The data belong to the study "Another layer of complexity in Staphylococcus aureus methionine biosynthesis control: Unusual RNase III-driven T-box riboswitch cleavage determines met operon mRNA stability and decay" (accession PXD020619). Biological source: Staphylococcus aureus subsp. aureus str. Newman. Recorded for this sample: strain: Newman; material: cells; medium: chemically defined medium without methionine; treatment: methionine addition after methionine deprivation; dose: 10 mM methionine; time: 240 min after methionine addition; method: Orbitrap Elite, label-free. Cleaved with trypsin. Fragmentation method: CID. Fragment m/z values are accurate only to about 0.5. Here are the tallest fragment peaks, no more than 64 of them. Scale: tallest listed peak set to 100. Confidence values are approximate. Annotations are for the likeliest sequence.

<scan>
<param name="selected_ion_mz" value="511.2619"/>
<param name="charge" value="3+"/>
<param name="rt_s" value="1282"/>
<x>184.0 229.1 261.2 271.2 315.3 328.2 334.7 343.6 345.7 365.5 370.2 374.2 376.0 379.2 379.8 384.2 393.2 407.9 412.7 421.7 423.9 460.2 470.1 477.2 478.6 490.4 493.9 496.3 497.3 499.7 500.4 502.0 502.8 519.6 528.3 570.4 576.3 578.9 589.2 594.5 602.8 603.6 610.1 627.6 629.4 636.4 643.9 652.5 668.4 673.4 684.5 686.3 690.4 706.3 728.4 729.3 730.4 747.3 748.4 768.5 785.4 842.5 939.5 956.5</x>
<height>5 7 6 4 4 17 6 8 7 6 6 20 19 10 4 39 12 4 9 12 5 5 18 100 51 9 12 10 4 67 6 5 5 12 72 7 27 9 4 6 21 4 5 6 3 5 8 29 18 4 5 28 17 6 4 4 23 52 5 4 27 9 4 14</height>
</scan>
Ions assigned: y4 (477.2), b10++ (528.3), y7 (747.3), b9++ (478.6), b7-H2O++ (384.2), y12++ (652.5), b6 (686.3), b7 (785.4), y5 (576.3), y7-NH3 (730.4), y11++ (602.8), y7++ (374.2), b6-H2O (668.4), y6 (690.4), b3 (328.2), b9 (956.5), b7++ (393.2), b8++ (421.7), b11++ (578.9), b8 (842.5), b8-H2O++ (412.7), b6++ (343.6), b2 (229.1), y6++ (345.7), y2 (261.2), y7 iso1 (748.4), y8++ (423.9), y4-NH3 (460.2), b12++ (636.4)
Top candidate: [+57.0215]-GNVKETVGNVTDNK (prob. 65%)